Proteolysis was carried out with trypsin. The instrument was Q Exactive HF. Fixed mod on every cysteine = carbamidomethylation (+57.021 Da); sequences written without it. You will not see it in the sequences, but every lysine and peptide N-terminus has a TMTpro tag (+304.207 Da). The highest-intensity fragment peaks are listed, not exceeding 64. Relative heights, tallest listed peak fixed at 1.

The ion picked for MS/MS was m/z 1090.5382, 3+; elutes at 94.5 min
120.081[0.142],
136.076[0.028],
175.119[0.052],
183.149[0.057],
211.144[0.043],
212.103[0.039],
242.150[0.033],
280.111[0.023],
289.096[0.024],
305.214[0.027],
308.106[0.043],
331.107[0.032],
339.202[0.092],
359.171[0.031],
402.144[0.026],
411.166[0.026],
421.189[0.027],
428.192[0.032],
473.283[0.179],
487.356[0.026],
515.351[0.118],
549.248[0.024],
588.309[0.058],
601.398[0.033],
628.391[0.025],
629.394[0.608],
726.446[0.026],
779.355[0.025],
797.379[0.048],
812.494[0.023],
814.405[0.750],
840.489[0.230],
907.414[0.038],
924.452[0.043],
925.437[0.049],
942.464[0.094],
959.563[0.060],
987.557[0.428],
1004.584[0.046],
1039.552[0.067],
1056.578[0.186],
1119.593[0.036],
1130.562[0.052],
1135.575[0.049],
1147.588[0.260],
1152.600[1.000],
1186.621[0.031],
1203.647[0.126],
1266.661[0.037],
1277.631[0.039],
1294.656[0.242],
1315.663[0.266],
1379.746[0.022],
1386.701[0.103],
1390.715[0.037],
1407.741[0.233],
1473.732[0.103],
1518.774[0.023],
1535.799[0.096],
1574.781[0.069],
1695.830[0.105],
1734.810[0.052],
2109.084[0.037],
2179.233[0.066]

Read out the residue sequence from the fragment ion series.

The precursor m/z of 1090.5382 at charge 3+ translates to a neutral mass of 3268.593 Da.

y ions, from the C-terminus, starting at water plus a proton (19.018):
y1 175.119: +156.101 = R
y? 473.283: +298.164 = a gap, left open
y? 588.309: +115.026 = D
y? 814.405: +226.096 = a gap that could be E + P
y? 942.464: +128.059 = Q
y? 1152.600: +210.136 = a gap that could be L/I + P
y? 1315.663: +163.063 = Y
y? 1386.701: +71.038 = A
y? 1473.732: +87.031 = S
y? 1574.781: +101.049 = T
y? 1734.810: +160.029 = C(+57.02)
Step from the last y ion to MH+: 1534.79 = a gap, left open

b series, reading in from the N-terminus, initial value a proton (1.007):
b2 515.351: +514.344 = a gap that could be L/I + P, after taking off the terminal +304.21
b3 629.394: +114.043 = N
b4 726.446: +97.052 = P
b5 840.489: +114.043 = N
b6 987.557: +147.068 = F
b7 1147.588: +160.031 = C(+57.02)
b8 1294.656: +147.068 = F
b9 1407.741: +113.085 = L/I
b10 1535.799: +128.058 = Q
b11 1695.830: +160.031 = C(+57.02)

Result: [514.344]NPNFCFLQCTSAY[210.136]Q[226.096]D[298.164]R, incomplete where a mass is shown. L stands for leucine or isoleucine, which have the same mass.

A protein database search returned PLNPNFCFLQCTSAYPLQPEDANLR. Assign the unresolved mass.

514.344 Da is [+304.2071]-PL, whose residues add up to 514.344.
210.136 Da is PL, whose residues add up to 210.137.
226.096 Da is PE, whose residues add up to 226.095.
298.164 Da is ANL, whose residues add up to 298.164.
The peptide's calculated mass is 3268.597 Da.

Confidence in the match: 99%
Peaks accounted for: {"1152.600": "y10", "814.405": "y7", "629.394": "b3", "987.557": "b6", "1315.663": "y11", "1147.588": "b7", "1294.656": "b8", "1407.741": "b9", "840.489": "b5", "473.283": "y4", "120.081": "F immonium", "515.351": "b2", "1695.830": "b11", "1386.701": "y12", "1473.732": "y13", "1535.799": "b10", "942.464": "y8", "339.202": "int(PLQ)", "1574.781": "y14", "959.563": "a6", "588.309": "y5", "183.149": "int(PL-CO)", "1130.562": "b7-NH3", "175.119": "y1", "1734.810": "y15", "925.437": "y8-NH3", "1135.575": "y10-NH3", "797.379": "y7-NH3", "924.452": "y8-H2O", "308.106": "int(FC)", "211.144": "int(PL)", "212.103": "int(NP)", "1277.631": "b8-NH3", "1266.661": "a8", "1390.715": "b9-NH3", "1119.593": "a7", "242.150": "int(LQ)", "601.398": "a3", "359.171": "int(PNF)", "136.076": "Y immonium", "421.189": "int(CFL)", "305.214": "tag ion", "487.356": "a2", "726.446": "b4", "779.355": "int(PNFCFL)", "289.096": "int(QC)", "549.248": "int(CFLQ)", "812.494": "a5", "280.111": "int(FC-CO)", "1518.774": "b10-NH3", "1379.746": "a9"}